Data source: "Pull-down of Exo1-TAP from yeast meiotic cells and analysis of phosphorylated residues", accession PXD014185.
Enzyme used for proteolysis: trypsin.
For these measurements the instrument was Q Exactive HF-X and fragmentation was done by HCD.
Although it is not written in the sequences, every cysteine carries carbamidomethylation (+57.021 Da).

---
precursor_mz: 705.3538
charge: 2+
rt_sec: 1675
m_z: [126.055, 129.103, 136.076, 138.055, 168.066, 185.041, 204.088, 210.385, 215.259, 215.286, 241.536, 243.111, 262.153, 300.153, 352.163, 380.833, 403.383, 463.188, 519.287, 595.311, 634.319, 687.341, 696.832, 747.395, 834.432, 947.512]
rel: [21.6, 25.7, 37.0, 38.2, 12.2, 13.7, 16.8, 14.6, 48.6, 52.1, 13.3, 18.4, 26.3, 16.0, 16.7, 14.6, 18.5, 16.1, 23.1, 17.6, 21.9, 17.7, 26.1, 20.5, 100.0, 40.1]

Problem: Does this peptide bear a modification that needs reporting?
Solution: Modifications to report: none.

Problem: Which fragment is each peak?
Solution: 262.153 = y2 | 519.287 = y4 | 634.319 = y5 | 747.395 = y6 | 834.432 = y7 | 947.512 = y8 | 595.311 = y10++ | 463.188 = b4 | 696.832 = p-NH3++ | 136.076 = Y immonium

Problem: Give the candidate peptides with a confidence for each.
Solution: YGNQISIDKESR (confidence 0.99)

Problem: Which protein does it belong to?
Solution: Exocyst complex component SEC5 (SEC5, P89102), residues 57 to 68.

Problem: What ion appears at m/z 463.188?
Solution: At m/z 463.188: b4, corresponding to the first 4 residues (YGNQ), charge 1+.